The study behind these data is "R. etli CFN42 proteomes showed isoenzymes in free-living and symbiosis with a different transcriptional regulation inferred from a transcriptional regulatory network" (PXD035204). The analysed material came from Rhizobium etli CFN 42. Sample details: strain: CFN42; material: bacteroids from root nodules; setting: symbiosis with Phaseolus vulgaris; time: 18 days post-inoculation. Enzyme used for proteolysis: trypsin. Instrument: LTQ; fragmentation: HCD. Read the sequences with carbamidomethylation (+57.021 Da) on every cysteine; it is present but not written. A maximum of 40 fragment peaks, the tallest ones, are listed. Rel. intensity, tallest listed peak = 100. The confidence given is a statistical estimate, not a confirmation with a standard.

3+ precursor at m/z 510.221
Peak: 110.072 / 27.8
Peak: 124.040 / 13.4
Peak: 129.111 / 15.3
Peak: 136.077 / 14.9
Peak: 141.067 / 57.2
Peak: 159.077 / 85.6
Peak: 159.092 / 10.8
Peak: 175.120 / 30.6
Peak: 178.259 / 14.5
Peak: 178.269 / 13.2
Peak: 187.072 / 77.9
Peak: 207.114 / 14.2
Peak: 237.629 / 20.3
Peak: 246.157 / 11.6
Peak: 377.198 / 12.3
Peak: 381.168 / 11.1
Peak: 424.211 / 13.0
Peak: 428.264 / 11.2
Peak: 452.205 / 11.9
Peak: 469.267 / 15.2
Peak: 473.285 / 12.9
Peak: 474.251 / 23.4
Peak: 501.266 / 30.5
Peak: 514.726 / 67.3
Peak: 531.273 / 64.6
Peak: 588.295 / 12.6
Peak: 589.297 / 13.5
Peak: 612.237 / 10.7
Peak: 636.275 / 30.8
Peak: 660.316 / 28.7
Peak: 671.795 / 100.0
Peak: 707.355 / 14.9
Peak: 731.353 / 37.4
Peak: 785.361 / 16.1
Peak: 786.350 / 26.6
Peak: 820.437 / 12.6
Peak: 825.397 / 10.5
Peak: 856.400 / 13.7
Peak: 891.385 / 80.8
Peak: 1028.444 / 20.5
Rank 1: GEAGWHCAEGPMAR, 0.99
Mods: only the fixed ones
Elemental formula: C63H93N21O20S2
Monoisotopic mass: 1527.6347 Da
Intensity explained: 68%
Protein: Glutamine-dependent NAD(+) synthetase (nadE, Q2K7N5)
Position in protein: 254-267
Order not shown by the fragments: G1-E2, G4-W5
Identified fragments:
ion	m/z
H immonium	110.072
a2	159.077
W immonium	159.092
y1	175.120
b2	187.072
y4 2+	237.629
y2	246.157
y3	377.198
internal GWH	381.168
internal AGWH	452.205
y4	474.251
y9 2+	514.726
y5	531.273
y11 2+	636.275
y6	660.316
y12 2+	671.795
y7	731.353
y8	891.385
y9	1028.444